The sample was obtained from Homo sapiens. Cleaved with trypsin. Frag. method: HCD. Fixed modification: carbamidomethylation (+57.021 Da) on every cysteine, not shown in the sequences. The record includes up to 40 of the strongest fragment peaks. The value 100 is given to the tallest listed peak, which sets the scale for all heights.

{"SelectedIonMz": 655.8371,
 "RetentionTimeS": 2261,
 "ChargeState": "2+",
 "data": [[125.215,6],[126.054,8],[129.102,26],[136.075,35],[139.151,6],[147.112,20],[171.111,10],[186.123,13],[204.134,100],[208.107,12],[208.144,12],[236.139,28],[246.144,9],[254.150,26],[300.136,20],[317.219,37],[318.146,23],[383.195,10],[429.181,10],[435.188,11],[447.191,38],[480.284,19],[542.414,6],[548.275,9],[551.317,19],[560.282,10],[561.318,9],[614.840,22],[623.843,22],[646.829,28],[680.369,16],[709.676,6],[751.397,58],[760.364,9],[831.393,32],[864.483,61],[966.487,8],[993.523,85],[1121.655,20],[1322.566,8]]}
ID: (ac)-M(ox)KEIAEAYLGK - 99%
PTMs: acetylation on the N-terminus and oxidation on M1
Monoisotopic mass: 1309.6588 Da
Mass error: +0.7 ppm
Matched intensity: 80%
Taxon: Homo sapiens
Observed mass: 1309.660 Da
Order not shown by the fragments: none
Marked peaks: y1 147.112, y2 204.134, y3 317.219, y4 480.284, y5 551.317, y6 680.369, y7 751.397, y8 864.483, y9 993.523, y10(2+) 561.318, b2 318.146, b3 447.191, b4 560.282, b6 760.364, b7 831.393, y1-H2O 129.102, y2-H2O 186.123, b2-CH4SO 254.150, b2-H2O 300.136, b3-CH4SO 383.195, b3-H2O 429.181, p-H2O(2+) 646.829, int. LG 171.111, int. AEAY 435.188, immonium Y 136.075